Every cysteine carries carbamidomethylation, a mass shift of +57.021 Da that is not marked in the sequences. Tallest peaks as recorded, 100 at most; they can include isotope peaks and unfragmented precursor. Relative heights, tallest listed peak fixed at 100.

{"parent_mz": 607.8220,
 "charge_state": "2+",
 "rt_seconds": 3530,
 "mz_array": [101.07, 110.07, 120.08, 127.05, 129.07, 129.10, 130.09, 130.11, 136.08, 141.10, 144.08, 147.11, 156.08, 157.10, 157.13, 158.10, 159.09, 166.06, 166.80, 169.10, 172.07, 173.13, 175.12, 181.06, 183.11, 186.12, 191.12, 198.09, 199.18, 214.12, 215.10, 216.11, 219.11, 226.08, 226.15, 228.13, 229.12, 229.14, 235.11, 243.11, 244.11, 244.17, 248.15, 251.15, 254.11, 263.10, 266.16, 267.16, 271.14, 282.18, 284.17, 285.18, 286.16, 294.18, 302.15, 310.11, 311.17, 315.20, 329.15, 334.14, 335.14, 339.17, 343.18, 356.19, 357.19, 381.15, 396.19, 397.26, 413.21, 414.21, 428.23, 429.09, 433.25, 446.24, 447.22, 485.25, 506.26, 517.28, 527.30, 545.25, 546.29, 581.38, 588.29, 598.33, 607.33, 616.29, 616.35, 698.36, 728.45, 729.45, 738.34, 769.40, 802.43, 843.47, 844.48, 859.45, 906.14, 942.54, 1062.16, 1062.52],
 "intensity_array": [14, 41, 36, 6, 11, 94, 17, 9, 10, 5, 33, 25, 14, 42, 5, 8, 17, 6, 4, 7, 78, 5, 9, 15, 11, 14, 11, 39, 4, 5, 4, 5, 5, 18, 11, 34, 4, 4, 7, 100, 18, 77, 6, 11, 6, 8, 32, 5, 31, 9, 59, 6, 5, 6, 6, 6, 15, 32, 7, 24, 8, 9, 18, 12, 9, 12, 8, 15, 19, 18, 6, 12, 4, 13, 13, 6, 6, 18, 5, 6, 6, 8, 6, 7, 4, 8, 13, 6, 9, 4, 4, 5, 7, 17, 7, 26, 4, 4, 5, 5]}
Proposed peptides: {"[Carbamyl]-QALGWVAMAPK": 0.99}
Modified residues: carbamylation on the N-terminus; Monoisotopic mass: 1213.6278 Da; Share of listed intensity explained: 47%; Protein match: Adenylyl cyclase-associated protein 1 (CAP1, Q01518); Position in protein: 139-149; Organism: Homo sapiens; Order taken from the database: none
Annotation: 243.11 -> b2; 129.10 -> y1-H2O; 172.07 -> b1; 244.17 -> y2; 144.08 -> a1; 315.20 -> y3; 859.45 -> y8; 147.11 -> y1; 413.21 -> b4; 414.21 -> internal GWVA; 343.18 -> internal GWV; 517.28 -> y5; 226.08 -> b2-NH3; 159.09 -> Imm-W; 130.09 -> y1-NH3; 101.07 -> Imm-Q; 616.35 -> y6; 446.24 -> y4; 356.19 -> b3; 226.15 -> y2-H2O; 339.17 -> b3-NH3; 130.11 -> y1-H2O isotope; 357.19 -> internal LGW; 396.19 -> b4-NH3; 802.43 -> y7; 428.23 -> internal ALGW; 302.15 -> internal VAM; 698.36 -> b6; 769.40 -> b7

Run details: This one is from Homo sapiens. Experimental condition: clinical group: histologically normal; time: adult; material: CD4+ T cells; extract: basic reversed-phase peptide fractionation; method: basic reversed-phase fractionation, LTQ Orbitrap Velos; fraction: 14. For these spectra the fragmentation method was HCD.